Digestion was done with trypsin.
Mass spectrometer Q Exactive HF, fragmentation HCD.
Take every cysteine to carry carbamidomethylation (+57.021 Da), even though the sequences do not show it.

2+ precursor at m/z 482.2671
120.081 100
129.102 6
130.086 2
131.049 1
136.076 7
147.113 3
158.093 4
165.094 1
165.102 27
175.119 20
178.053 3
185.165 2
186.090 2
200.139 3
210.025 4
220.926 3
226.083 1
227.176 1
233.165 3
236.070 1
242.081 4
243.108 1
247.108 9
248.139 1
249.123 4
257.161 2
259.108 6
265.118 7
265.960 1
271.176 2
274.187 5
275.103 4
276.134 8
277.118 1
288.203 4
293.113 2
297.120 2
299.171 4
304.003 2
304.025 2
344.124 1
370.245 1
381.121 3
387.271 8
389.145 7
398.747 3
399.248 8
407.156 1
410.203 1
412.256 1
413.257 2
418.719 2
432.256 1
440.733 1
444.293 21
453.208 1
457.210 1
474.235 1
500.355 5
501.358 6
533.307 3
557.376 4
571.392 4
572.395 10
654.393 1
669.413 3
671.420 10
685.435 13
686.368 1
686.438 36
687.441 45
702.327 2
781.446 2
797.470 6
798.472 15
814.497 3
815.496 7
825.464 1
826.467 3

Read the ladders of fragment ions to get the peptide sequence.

At charge 2+, a precursor m/z of 482.2671 gives a neutral mass of 962.520 Da.

y series, C-terminal residue first, counted from water plus a proton (19.018):
y1 175.119: +156.101 = R
y2 288.203: +113.084 = L/I
y3 387.271: +99.068 = V
y4 444.293: +57.022 = G
y5 557.376: +113.083 = L/I
y6 671.420: +114.044 = N
MH+ minus the last y ion: 292.11 = possibly E + Y

b ladder, read from the N-terminal end, beginning with a proton (1.007):
b2 293.113: +292.106 = possibly E + Y
b3 407.156: +114.043 = N

The steps fix <292.106>NLGVLR, where a mass stands for residues that they leave open. L stands for leucine or isoleucine, which have the same mass.

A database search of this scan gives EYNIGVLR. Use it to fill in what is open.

Gap 292.106 -> EY (292.106)
Peptide mass: 962.519 Da (calculated).

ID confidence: 0.99
Peak labels:
444.293: y4
175.119: y1
671.420: y6
387.271: y3
265.118: a2
136.076: Imm-Y
389.145: b3-H2O
557.376: y5
275.103: b2-H2O
158.093: y1-NH3
288.203: y2
271.176: y2-NH3
293.113: b2
654.393: y6-NH3
370.245: y3-NH3
407.156: b3